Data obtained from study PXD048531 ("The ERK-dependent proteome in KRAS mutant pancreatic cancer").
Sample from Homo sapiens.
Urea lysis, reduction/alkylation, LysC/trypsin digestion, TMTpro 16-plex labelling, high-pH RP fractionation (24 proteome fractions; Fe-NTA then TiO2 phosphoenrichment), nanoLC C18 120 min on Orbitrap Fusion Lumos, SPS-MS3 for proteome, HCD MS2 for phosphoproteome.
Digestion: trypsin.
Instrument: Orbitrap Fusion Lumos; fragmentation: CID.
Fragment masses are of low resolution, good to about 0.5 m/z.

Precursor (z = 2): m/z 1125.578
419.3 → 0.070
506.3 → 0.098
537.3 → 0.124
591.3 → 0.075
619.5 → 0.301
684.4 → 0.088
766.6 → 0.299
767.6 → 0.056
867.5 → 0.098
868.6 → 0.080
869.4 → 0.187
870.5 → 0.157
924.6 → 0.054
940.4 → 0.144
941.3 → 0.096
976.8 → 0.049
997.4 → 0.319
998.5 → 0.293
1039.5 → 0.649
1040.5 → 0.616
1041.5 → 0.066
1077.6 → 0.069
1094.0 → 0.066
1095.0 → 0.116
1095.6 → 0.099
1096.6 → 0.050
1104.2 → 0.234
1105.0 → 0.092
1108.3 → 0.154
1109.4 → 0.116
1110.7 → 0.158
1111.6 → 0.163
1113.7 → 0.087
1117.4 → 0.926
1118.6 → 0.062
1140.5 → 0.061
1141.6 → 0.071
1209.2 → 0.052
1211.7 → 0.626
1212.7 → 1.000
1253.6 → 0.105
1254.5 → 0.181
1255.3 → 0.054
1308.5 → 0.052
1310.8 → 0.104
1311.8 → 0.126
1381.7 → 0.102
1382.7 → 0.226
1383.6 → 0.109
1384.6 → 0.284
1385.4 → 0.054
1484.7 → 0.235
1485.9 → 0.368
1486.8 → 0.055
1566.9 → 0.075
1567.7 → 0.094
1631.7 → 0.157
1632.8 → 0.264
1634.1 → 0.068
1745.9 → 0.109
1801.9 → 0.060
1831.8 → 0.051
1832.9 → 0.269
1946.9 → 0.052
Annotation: y4 at 537.3 | y5 +F at 684.4 | y7 +GQ at 869.4 | y8 +A at 940.4 | y9 +G at 997.4 | y10 +L at 1110.7 | y11 +T at 1211.7 | y14 +TGD at 1484.7 | y15 +F at 1631.7 | y17 +SL at 1831.8 | b1 +(+304.21)-N at 419.3 | b2 +S at 506.3 | b3 +L at 619.5 | b4 +F at 766.6 | b5 +T at 867.5 | b6 +G at 924.6 | b7 +D at 1039.5 | b8 +T at 1140.5 | b9 +L at 1253.6 | b10 +G at 1310.8 | b11 +A at 1381.7 | b13 +GQ at 1566.9 | y12-H2O at 1308.5 | a3 at 591.3 | b4 M+1 at 767.6 | y8 M+1 at 941.3
Candidate: (+304.21)-NSLFTGDTLGAGQFSFQR
How sure: near certain
Monoisotopic mass: 2249.1401 Da
Backbone bonds with an ion: 13 of 17
Source protein: Sec1 family domain-containing protein 1 (SCFD1, Q8WVM8)
Taxon: Homo sapiens
Order not fixed by the main ion series: G12-Q13, S15-R18